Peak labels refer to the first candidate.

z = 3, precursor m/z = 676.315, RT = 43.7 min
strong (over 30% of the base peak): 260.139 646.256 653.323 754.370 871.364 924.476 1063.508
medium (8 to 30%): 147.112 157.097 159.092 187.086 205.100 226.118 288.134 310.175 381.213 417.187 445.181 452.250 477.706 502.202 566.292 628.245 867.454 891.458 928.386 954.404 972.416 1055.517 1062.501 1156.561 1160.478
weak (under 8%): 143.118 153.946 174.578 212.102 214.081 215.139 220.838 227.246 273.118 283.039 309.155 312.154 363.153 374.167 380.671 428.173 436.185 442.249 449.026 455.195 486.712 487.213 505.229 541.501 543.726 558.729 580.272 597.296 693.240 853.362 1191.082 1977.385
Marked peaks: y1 at 147.112, y2 at 310.175, y3 at 381.213, y4 at 452.250, y5 at 566.292, y6 at 653.323, y7 at 754.370, y8 at 867.454, y9 at 924.476, y10 at 1055.517, y11 at 1156.561, b4 at 445.181, b5 at 502.202, b7 at 646.256, b9 at 871.364, b9++ at 436.185, b10 at 972.416, b10++ at 486.712, b12 at 1160.478, b7-H2O at 628.245, b8-H2O++ at 363.153, b9-H2O at 853.362, b10-H2O at 954.404, b10-H2O++ at 477.706, a4 at 417.187, internal LT at 215.139, internal PQ at 226.118, internal SNA at 273.118, internal TSNA at 374.167, b10++ isotope at 487.213
Candidate: GSYHGGSPQTMGLTSNAAYK
Confidence: firm
Modifications: none; Theoretical neutral mass: 2025.9214 Da; Cleavages seen: 14 of 19; Taxon: Sparus aurata; Measured neutral mass: 2025.923 Da; Order not shown by the fragments: G1-H4, G6-S7, P8-Q9

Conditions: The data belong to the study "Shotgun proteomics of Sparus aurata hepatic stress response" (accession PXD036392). Organism of origin: Sparus aurata. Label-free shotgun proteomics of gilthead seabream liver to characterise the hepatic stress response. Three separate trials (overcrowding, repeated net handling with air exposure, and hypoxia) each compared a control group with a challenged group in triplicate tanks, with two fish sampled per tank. Protease for the digest: trypsin. Instrument of acquisition: Q Exactive.